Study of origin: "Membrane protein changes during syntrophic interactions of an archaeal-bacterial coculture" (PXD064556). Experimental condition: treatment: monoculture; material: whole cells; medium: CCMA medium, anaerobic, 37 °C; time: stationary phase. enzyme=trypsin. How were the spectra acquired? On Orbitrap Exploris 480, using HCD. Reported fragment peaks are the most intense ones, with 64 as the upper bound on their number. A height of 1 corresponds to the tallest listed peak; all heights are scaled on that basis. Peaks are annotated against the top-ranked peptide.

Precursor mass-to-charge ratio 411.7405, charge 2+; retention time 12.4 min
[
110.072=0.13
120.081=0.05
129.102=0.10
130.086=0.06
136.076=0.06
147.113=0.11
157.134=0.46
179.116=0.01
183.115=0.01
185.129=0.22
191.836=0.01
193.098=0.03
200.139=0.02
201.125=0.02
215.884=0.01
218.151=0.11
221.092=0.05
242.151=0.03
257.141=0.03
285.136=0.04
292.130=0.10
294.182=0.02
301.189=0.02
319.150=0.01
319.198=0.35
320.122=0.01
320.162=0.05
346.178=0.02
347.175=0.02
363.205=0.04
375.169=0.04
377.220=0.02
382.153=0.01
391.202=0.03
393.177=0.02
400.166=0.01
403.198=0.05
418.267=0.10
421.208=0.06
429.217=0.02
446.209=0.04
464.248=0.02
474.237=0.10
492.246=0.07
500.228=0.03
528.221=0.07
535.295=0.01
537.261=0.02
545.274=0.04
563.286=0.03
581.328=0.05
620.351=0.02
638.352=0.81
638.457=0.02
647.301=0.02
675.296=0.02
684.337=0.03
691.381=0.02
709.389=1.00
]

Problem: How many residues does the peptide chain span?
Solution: Residues: 8.

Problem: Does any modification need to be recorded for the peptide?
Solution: No, none to report.

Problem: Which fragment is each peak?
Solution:
147.11  y1 +K
218.15  y2 +A
319.20  y3 +T
418.27  y4 +V
581.33  y5 +Y
638.35  y6 +G
709.39  y7 +A
185.13  b2 +IA
242.15  b3 +G
129.10  y1-18
130.09  y1-17
200.14  y2-18
201.13  y2-17
301.19  y3-18
691.38  y7-18
157.13  a2
193.10  GY-28 internal
221.09  GY internal
292.13  AGY internal
320.16  GYV internal
391.20  AGYV internal
421.21  GYVT internal
136.08  imm(Y)

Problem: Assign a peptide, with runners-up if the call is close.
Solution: IAGYVTAK
Confidence: 99%
Other contenders: none